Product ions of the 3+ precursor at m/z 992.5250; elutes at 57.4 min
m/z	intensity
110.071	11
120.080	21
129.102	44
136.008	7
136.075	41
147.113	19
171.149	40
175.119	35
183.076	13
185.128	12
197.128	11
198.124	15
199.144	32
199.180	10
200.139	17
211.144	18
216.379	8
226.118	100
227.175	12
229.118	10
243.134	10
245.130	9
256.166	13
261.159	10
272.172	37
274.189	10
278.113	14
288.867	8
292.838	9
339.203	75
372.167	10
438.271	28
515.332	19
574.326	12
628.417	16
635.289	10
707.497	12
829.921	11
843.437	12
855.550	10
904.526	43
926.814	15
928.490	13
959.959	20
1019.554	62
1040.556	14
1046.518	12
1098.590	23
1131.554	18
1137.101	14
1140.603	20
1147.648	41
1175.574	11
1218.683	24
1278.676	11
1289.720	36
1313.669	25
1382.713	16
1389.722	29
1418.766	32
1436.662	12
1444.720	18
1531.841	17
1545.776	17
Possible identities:
1) VVGYGNIGHYAIEALEAAKDFEIAGIVR (prob. 99%)
Modified residues: none
Calculated mass: 2974.5553 Da
Intensity explained: 46%
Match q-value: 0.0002
Measured neutral mass: 2974.553 Da
Order taken from the database: Y4-I7, G8-A11, I12-A14, F21-E22, A24-I26
Matched peaks:
1019.554  y9
904.526  y8
136.075  immonium Y
1147.648  y10
171.149  a2
1289.720  y12
175.119  y1
199.144  b2
1418.766  y13
1218.683  y11
120.080  immonium F
515.332  y5
1444.720  b14
1131.554  b11
1531.841  y14
200.139  internal AK
628.417  y6
278.113  internal GYG
1137.101  y21^2
256.166  b3
574.326  y10^2
185.128  internal AI
110.071  immonium H
243.134  internal IE
372.167  internal HYA
274.189  y2

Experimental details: Biological source: Prevotella intermedia ATCC 25611 = DSM 20706. Conditions of this sample: strain: ATCC 25611; medium: brain-heart infusion and tryptic soy broth with hemin, vitamin K and cysteine; time: 24 h growth. Proteins were subjected to digestion with trypsin. Measurements were performed with Orbitrap Fusion Lumos as the instrument.